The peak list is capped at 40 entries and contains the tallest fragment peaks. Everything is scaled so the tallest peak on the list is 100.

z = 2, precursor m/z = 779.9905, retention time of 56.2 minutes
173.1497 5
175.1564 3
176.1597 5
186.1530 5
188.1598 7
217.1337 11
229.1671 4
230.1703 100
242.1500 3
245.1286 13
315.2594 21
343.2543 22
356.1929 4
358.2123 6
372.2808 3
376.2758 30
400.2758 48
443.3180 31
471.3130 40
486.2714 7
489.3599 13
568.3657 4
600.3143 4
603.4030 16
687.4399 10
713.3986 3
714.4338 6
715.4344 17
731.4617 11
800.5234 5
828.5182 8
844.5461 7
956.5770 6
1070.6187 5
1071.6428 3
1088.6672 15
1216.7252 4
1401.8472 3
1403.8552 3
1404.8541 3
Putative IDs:
1) (tmt)-LGAPFLQNLK(tmt) - 0.99
Mods: a TMT 6/10/11-plex tag on the N-terminus and a TMT 6/10/11-plex tag on K10
Elemental formula: C68[13C]8H125N15[15N]2O17
Mass error: +1.0 ppm
Intensity explained: 93%
Organism: Plasmodium falciparum
Precursor neutral mass: 1557.966 Da
Order not shown by the fragments: none
Peak annotations:
internal PF-CO	217.1337
cleaved tag	230.1703
internal LQ	242.1500
internal PF	245.1286
a1	315.2594
b1	343.2543
internal LQN	356.1929
internal PFL	358.2123
a2	372.2808
y1	376.2758
b2	400.2758
a3	443.3180
b3	471.3130
internal PFLQ	486.2714
y2	489.3599
b4	568.3657
internal PFLQN	600.3143
y3	603.4030
a5	687.4399
internal PFLQNL	713.3986
y4-NH3	714.4338
b5	715.4344
y4	731.4617
a6	800.5234
b6	828.5182
y5	844.5461
b7	956.5770
b8	1070.6187
y7-NH3	1071.6428
y7	1088.6672
y9	1216.7252

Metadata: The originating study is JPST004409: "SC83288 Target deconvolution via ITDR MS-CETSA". Taxon: Plasmodium falciparum. Live parasite cells treated with SC83288 dose series or DMSO, heat challenged, soluble proteins digested, TMT labelled (DMSO TMT131, highest dose TMT126), pooled, high-pH reversed-phase fractionated into 20 fractions, analysed on Q Exactive. The sample: run type: fraction series; material: live cells; treatment: SC83288 dose series and vehicle (DMSO); thermal challenge temperature: 37 °C; TMT channels: 10-point SC83288 concentration range and DMSO; fraction: 8. Proteolysis was carried out with trypsin. Instrument: Q Exactive (fragmentation by HCD).